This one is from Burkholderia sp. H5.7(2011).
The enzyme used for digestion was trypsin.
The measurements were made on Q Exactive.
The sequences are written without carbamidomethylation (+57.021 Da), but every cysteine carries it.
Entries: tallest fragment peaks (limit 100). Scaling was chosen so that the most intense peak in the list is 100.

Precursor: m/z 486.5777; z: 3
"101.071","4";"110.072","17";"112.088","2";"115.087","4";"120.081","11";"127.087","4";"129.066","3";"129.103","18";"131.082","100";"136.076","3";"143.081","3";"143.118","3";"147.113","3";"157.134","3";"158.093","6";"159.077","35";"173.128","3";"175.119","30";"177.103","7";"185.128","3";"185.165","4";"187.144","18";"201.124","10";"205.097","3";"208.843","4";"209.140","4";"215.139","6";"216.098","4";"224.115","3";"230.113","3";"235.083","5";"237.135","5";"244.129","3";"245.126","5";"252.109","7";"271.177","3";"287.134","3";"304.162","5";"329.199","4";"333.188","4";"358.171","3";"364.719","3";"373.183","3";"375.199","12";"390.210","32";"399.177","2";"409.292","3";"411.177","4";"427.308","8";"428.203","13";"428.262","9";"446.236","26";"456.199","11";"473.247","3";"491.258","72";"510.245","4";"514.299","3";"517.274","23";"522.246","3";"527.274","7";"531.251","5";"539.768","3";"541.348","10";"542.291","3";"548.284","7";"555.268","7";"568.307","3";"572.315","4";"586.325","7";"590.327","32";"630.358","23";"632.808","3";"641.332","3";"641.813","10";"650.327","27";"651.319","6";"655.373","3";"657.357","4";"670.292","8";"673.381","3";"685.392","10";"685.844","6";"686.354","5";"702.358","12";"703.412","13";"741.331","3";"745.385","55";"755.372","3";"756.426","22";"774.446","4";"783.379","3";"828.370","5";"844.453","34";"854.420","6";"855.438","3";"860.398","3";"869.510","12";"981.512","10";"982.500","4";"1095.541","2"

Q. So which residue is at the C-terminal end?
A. The residue is arginine (R).

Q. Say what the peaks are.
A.
- y1+ +R, 175.12
- y2+ +E, 304.16
- y3+ +A, 375.20
- y4+ +A, 446.24
- y5+ +A, 517.27
- y6+ +L, 630.36
- y7+ +D, 745.39
- y8+ +V, 844.45
- y9+ +H, 981.51
- y9++, 491.26
- y10++ +N, 548.28
- y12++ +GF, 650.33
- y13++ +A, 685.84
- b2+ +SA, 159.08
- b3+ +G, 216.10
- b8+, 828.37
- y1-NH3+, 158.09
- y2-NH3+, 287.13
- y3-NH3+, 358.17
- y10-NH3++, 539.77
- y12-NH3++, 641.81
- a2+, 131.08
- int(AG-CO), 101.07
- int(AA-CO), 115.09
- int(AG), 129.07
- int(AA), 143.08
- int(LA-CO), 157.13
- int(GF-CO), 177.10
- int(LA), 185.13
- int(GF), 205.10
- int(HV-CO), 209.14
- int(NH-CO), 224.12
- int(HV), 237.14
- int(NH), 252.11
- int(FNH), 399.18
- int(GFNH), 456.20
- imm. H, 110.07
- imm. R-NH3, 112.09
- imm. F, 120.08

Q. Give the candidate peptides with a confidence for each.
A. SAGFNHVDLAAAER
How sure: 99%

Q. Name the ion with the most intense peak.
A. At m/z 131.082: a2+, corresponding to the first 2 residues (SA), charge 1+, minus CO.

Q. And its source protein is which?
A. 2-hydroxyacid dehydrogenase (DPR02_38905, A0AAQ0F4J6, Burkholderia cepacia), residues 76 to 89; the same sequence is also encoded elsewhere (other genes: 18).

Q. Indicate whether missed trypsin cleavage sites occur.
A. None were missed.